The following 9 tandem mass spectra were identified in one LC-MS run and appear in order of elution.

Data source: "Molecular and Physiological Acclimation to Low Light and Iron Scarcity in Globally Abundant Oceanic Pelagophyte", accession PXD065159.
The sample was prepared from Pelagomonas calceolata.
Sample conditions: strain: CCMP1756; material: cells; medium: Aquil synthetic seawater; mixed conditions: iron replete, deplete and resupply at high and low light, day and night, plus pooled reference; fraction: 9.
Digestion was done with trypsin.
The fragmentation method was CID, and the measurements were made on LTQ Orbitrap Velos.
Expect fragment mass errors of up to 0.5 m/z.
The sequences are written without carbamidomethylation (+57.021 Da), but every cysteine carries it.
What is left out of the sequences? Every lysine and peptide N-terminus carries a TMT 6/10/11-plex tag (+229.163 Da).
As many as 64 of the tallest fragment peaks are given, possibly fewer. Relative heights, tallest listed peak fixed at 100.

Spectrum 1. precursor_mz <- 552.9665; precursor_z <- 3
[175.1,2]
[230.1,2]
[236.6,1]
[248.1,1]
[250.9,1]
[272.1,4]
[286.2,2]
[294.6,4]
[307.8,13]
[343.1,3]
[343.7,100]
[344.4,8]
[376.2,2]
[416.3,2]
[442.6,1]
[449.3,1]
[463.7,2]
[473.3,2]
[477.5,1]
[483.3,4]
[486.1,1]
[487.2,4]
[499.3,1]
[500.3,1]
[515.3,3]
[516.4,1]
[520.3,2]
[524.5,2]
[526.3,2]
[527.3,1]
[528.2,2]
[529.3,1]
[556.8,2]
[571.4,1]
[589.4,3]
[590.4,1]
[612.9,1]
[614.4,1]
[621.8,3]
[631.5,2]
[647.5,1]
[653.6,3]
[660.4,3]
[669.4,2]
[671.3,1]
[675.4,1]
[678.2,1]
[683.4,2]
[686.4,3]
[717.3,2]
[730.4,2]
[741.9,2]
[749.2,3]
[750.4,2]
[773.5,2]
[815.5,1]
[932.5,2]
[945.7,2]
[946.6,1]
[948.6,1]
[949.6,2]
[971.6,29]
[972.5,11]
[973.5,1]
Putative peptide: RGGADPTLDELQR
Chance of being right: 99%
Modified residues: only the fixed ones
Formula: C66[13C]4H118N21[15N]O24
Matched intensity: 55%
Bonds covered: 3 of 12
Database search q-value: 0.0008
Peak labels:
343.7,b(5)++
416.3,y(3)
483.3,b(3)-NH3
660.4,y(5)
686.4,b(5)
971.6,y(8)
972.5,y(8) isotope

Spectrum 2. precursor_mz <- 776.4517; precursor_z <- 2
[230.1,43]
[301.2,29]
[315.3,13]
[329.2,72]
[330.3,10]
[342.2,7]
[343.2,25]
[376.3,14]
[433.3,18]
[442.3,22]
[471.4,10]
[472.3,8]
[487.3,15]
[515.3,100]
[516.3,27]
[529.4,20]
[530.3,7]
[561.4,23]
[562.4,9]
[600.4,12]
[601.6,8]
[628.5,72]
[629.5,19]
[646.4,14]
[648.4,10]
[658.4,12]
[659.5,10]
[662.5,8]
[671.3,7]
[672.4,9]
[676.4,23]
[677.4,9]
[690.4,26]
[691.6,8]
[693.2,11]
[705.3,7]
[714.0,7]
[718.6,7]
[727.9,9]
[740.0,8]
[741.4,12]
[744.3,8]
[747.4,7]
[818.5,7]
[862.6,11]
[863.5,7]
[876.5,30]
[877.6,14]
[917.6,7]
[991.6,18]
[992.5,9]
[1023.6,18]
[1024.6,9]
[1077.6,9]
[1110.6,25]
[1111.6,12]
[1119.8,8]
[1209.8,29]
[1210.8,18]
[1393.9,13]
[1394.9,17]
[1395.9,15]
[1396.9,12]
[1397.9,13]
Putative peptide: IVSFWEQGK
Chance of being right: 99%
Modified residues: only the fixed ones
Formula: C68[13C]8H116N14[15N]2O18
Matched intensity: 42%
Bonds covered: 8 of 8
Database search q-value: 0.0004
Peak labels:
315.3,a(1)
343.2,b(1)
376.3,y(1)
433.3,y(2)
442.3,b(2)
529.4,b(3)
530.3,b(3) isotope
561.4,y(3)
562.4,y(3) isotope
648.4,a(4)
658.4,b(4)-H2O
672.4,y(4)-H2O
676.4,b(4)
677.4,b(4) isotope
690.4,y(4)
691.6,y(4) isotope
862.6,b(5)
863.5,b(5) isotope
876.5,y(5)
877.6,y(5) isotope
991.6,b(6)
992.5,b(6) isotope
1023.6,y(6)
1024.6,y(6) isotope
1110.6,y(7)
1111.6,y(7) isotope
1119.8,b(7)
1209.8,y(8)
1210.8,y(8) isotope

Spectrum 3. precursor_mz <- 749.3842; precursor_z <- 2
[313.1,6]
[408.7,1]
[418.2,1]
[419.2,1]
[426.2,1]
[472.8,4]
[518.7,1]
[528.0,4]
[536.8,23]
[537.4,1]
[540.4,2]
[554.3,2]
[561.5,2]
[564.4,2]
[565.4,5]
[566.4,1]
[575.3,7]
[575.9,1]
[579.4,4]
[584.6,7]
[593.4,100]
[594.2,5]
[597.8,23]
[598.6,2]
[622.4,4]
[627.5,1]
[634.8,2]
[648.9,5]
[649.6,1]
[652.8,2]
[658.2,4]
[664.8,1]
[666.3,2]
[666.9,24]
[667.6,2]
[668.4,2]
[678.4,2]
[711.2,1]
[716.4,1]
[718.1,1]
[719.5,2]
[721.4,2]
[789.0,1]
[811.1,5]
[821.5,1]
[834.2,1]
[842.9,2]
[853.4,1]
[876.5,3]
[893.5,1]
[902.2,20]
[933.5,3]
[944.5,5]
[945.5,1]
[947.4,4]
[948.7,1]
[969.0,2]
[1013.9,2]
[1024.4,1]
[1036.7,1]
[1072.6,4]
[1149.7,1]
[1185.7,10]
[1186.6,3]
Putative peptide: STM[Oxidation]GPPQQIFF
Chance of being right: 90%
Modified residues: oxidation on M3
Formula: C66[13C]4H105N14[15N]O19S
Matched intensity: 13%
Bonds covered: 5 of 10
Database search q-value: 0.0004
Peak labels:
313.1,y(2)
565.4,b(3)
566.4,b(3) isotope
622.4,b(4)
876.5,y(7)
933.5,y(8)
944.5,b(7)
945.5,b(7) isotope
1072.6,b(8)
1185.7,b(9)
1186.6,b(9) isotope

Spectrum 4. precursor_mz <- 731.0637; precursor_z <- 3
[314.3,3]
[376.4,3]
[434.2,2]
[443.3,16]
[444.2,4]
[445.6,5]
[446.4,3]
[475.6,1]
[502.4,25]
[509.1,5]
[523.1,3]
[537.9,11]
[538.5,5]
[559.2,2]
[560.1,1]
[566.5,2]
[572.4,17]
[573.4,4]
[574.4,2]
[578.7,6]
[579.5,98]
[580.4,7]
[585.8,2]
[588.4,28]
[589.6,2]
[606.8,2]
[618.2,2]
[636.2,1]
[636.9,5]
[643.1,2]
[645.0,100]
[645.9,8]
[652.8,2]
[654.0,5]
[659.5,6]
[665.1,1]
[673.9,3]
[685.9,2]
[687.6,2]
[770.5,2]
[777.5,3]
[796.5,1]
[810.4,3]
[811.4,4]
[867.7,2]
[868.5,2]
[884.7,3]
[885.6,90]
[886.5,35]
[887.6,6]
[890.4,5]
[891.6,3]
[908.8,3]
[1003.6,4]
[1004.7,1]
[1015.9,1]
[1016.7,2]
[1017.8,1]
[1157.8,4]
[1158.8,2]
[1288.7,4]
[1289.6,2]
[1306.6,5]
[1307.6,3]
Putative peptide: DMTAELIATMPESPVK
Chance of being right: 99%
Modified residues: only the fixed ones
Formula: C90[13C]8H165N19[15N]2O30S2
Matched intensity: 80%
Bonds covered: 9 of 15
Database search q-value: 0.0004
Peak labels:
376.4,y(1)
443.3,y(6)++
502.4,b(7)++
537.9,b(8)++
572.4,y(3)
573.4,y(3) isotope
579.5,b(9)-H2O++
588.4,b(9)++
645.0,b(10)-H2O++
654.0,b(10)++
659.5,y(4)
777.5,b(5)
810.4,b(13)++
885.6,y(6)
886.5,y(6) isotope
890.4,b(6)
891.6,b(6) isotope
1003.6,b(7)
1004.7,b(7) isotope
1288.7,b(10)-H2O
1289.6,b(10)-H2O isotope
1306.6,b(10)
1307.6,b(10) isotope

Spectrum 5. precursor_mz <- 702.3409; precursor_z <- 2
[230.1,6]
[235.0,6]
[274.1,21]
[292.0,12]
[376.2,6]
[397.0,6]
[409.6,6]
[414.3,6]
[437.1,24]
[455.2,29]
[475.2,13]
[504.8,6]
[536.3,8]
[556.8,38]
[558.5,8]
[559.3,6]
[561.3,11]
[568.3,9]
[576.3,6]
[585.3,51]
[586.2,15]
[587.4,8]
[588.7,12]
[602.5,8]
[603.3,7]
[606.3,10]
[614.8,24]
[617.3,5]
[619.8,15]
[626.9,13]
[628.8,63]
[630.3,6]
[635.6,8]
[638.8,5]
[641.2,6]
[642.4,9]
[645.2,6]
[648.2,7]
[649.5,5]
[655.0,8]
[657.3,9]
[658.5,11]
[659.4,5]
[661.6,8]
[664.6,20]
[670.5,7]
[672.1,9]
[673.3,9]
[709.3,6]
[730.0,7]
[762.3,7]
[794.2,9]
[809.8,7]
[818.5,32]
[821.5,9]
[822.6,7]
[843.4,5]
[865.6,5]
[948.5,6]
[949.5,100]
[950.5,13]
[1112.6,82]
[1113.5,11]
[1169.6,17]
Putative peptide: ALFQEMYGSE
Chance of being right: 99%
Modified residues: only the fixed ones
Formula: C60[13C]4H95N12[15N]O20S
Matched intensity: 43%
Bonds covered: 6 of 9
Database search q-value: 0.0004
Peak labels:
235.0,y(2)
274.1,y(3)-H2O
292.0,y(3)
414.3,b(2)
437.1,y(4)-H2O
455.2,y(4)
561.3,b(3)
568.3,y(5)-H2O
586.2,y(5)
818.5,b(5)
843.4,y(7)
949.5,b(6)
950.5,b(6) isotope
1112.6,b(7)
1113.5,b(7) isotope
1169.6,b(8)

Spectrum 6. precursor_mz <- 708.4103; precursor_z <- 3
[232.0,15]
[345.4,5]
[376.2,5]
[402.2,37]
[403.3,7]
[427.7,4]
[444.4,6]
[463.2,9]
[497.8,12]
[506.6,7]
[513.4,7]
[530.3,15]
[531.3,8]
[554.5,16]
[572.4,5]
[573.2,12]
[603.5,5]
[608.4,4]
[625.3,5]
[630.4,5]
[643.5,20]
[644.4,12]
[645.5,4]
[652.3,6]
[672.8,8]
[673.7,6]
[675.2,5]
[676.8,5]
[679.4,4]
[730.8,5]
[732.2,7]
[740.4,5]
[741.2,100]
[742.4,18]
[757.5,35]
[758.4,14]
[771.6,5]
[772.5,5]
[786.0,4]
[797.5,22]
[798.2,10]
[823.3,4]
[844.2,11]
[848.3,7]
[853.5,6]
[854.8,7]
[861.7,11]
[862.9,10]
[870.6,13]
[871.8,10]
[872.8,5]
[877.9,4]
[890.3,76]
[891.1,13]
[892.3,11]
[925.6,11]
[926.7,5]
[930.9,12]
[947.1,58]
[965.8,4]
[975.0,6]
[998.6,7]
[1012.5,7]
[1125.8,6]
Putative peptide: TIQANPASLQQVLQGLGR
Chance of being right: 99%
Modified residues: only the fixed ones
Formula: C89[13C]4H160N27[15N]O28
Matched intensity: 56%
Bonds covered: 11 of 17
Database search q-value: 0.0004
Peak labels:
232.0,y(2)
345.4,y(3)
402.2,y(4)
403.3,y(4) isotope
444.4,b(2)
513.4,y(5)-NH3
530.3,y(5)
554.5,b(9)-H2O++ or b(3)-H2O
572.4,b(3)
643.5,y(6) or b(4)
741.2,y(14)++ or b(12)++
757.5,b(5)
758.4,b(5) isotope
797.5,b(13)++
853.5,y(8)-NH3
861.7,b(14)++
870.6,y(8)
890.3,b(15)++
925.6,b(7)
926.7,b(7) isotope
998.6,y(9)
1012.5,b(8)
1125.8,b(9)

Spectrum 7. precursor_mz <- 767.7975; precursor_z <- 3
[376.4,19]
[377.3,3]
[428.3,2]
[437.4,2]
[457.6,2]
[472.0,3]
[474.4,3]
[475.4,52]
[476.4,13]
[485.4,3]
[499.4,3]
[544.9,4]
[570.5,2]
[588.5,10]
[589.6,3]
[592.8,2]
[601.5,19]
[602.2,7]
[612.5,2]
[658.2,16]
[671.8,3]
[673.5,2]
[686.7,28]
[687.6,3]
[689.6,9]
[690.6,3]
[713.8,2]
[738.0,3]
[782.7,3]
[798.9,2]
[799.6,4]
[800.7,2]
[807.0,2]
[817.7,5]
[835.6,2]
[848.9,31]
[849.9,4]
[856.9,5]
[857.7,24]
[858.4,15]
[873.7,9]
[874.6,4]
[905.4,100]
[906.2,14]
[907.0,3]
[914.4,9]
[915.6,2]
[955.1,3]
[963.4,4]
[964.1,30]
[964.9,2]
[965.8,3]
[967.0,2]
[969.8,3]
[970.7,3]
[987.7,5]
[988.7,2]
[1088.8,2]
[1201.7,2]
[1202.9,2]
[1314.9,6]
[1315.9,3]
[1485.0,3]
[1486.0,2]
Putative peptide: LGDSATVSQLIGLQTIVK
Chance of being right: 99%
Modified residues: only the fixed ones
Formula: C97[13C]8H183N23[15N]2O31
Matched intensity: 79%
Bonds covered: 11 of 17
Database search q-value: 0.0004
Peak labels:
376.4,y(1)
377.3,y(1) isotope
475.4,y(2)
476.4,y(2) isotope
544.9,b(9)++
570.5,y(3)-H2O
588.5,y(3)
589.6,y(3) isotope
601.5,b(10)++
658.2,b(11)++
673.5,b(5)
686.7,b(12)++
689.6,y(4)
690.6,y(4) isotope
799.6,y(5)-H2O
817.7,y(5)
848.9,b(15)-H2O++
857.7,b(15)++
873.7,b(7)
874.6,b(7) isotope
905.4,b(16)-H2O++
914.4,b(16)++
964.1,b(17)++
969.8,y(7)-H2O
987.7,y(7)
988.7,y(7) isotope
1088.8,b(9)
1201.7,b(10)
1314.9,b(11)
1315.9,b(11) isotope
1485.0,b(13)
1486.0,b(13) isotope

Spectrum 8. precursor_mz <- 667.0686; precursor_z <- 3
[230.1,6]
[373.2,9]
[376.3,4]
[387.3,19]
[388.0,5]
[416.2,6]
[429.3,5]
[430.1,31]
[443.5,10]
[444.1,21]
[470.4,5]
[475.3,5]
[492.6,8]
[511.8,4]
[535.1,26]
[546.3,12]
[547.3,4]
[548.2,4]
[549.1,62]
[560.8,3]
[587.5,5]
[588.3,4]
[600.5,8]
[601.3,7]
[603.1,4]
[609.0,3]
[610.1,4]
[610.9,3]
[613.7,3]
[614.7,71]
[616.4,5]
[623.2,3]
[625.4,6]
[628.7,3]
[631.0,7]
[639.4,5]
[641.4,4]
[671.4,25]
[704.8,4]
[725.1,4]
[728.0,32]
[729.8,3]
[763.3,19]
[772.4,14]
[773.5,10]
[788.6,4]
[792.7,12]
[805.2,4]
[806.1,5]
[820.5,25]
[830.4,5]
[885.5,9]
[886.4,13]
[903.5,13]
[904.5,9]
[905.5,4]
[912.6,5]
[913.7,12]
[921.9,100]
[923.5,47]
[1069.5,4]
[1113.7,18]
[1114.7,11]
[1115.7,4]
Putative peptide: GEKLPLMILANWR
Chance of being right: 99%
Modified residues: only the fixed ones
Formula: C87[13C]8H157N21[15N]2O21S
Matched intensity: 36%
Bonds covered: 7 of 12
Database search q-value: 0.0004
Peak labels:
416.2,b(2)
444.1,b(4)++
475.3,y(3)
492.6,b(5)++
546.3,y(4)
547.3,y(4) isotope
549.1,b(6)++
614.7,b(7)++
641.4,y(5)-H2O
763.3,b(10)++
772.4,y(6)
792.7,y(11)++
903.5,y(7)
904.5,y(7) isotope
1113.7,y(9)
1114.7,y(9) isotope

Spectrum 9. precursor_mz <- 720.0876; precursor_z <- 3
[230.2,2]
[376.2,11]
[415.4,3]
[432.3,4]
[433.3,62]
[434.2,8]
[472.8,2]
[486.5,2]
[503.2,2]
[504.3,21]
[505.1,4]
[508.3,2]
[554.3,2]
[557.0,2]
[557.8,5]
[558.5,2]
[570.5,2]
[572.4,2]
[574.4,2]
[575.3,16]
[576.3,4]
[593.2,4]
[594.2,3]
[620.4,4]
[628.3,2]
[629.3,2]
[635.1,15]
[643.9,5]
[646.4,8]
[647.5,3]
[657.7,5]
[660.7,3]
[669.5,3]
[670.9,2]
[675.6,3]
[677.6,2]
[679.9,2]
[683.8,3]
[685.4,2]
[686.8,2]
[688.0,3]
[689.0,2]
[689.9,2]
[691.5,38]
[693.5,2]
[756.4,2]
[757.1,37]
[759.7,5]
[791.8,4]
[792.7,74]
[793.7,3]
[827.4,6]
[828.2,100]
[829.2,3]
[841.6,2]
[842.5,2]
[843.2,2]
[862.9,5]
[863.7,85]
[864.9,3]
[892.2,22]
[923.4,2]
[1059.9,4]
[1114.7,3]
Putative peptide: DAIASADAAVATLLAAAGK
Chance of being right: 90%
Modified residues: only the fixed ones
Formula: C89[13C]8H166N22[15N]2O30
Matched intensity: 81%
Bonds covered: 7 of 18
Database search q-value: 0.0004
Peak labels:
376.2,y(1)
415.4,y(2)-H2O
433.3,y(2)
434.2,y(2) isotope
504.3,y(3)
505.1,y(3) isotope
508.3,b(9)++
557.8,b(10)++
575.3,y(4)
576.3,y(4) isotope
635.1,b(12)-H2O++ or y(12)-NH3++
646.4,y(5)
647.5,y(5) isotope
691.5,b(13)-H2O++
757.1,b(14)++
792.7,b(15)++
828.2,b(16)++
863.7,b(17)++
892.2,b(18)++